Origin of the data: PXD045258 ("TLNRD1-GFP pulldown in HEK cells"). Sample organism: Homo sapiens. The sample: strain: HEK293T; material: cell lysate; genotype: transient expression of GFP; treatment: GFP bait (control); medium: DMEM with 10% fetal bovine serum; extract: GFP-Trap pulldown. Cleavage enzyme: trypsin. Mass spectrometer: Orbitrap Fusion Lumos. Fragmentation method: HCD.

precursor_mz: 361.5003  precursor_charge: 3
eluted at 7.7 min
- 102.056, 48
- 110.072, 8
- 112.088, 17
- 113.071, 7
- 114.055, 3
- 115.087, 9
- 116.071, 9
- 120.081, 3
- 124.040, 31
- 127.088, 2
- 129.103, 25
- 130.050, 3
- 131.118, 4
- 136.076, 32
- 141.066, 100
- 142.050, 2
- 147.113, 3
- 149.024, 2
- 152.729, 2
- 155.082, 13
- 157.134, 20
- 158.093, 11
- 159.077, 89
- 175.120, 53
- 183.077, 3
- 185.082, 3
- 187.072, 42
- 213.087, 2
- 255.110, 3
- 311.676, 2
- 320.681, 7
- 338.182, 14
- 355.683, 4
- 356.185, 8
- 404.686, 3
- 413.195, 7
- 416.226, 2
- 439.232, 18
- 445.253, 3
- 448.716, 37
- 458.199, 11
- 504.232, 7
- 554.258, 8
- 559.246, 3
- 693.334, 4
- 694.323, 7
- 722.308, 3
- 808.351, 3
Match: GEADRDTYR (confident)
Precursor error: +0.2 ppm; Explained intensity: 58%; Bond coverage: 7 of 8; From protein: Small ribosomal subunit protein eS10 (RPS10, P46783); Location: 120-128; Observed mass: 1081.479 Da
Peak annotations:
m/z 175.12: y1
m/z 338.18: y2
m/z 439.23: y3
m/z 554.26: y4
m/z 355.68: y5++
m/z 413.20: y6++
m/z 448.72: y7++
m/z 187.07: b2
m/z 158.09: y1-NH3
m/z 693.33: y5-NH3
m/z 404.69: y6-NH3++
m/z 504.23: y8-H2O++
m/z 159.08: a2
m/z 458.20: internal ADRD
m/z 102.06: Imm-E
m/z 112.09: Imm-R-NH3
m/z 136.08: Imm-Y